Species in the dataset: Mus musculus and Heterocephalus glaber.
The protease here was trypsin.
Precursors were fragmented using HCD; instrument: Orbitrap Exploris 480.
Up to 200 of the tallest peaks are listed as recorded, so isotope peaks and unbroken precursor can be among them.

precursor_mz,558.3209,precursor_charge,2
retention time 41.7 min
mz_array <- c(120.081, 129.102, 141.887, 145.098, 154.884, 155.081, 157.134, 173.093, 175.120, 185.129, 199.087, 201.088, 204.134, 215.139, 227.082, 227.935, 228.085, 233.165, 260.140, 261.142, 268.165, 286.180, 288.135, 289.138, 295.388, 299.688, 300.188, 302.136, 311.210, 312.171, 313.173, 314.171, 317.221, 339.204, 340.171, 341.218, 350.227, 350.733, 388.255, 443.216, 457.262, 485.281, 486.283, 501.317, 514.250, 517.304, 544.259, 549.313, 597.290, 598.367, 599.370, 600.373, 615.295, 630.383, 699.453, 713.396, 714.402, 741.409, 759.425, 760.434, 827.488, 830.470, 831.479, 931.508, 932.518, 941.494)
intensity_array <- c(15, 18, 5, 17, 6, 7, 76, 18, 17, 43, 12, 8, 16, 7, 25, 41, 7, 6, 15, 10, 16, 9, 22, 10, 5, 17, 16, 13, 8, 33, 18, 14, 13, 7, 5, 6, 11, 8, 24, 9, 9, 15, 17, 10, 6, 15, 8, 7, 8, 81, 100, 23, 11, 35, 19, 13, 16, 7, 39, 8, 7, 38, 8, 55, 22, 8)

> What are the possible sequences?
ALTAELEALGK (near certain)

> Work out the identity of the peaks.
129.102: y1-H2O, 157.134: a2, 185.129: b2, 204.134: y2, 268.165: b3-H2O, 286.180: b3, 302.136: internal-TAE, 314.171: internal-AEL, 317.221: y3, 339.204: b4-H2O, 388.255: y4, 443.216: internal-AELE, 457.262: y9-H2O 2+, 517.304: y5, 549.313: precursor-H2O 2+, 630.383: y6, 741.409: y7-H2O, 759.425: y7, 760.434: y7 isotope, 830.470: y8, 831.479: y8 isotope, 931.508: y9, 932.518: y9 isotope

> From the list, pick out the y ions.
y2, y3, y4, y5, y6, y7, y8 and y9.

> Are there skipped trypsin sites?
None present.

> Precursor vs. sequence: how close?
+3.5 ppm, based on a calculated m/z of 558.3190.

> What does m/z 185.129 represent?
m/z: 185.129 | Ion: b2 | Description: the first 2 residues (AL), charge 1+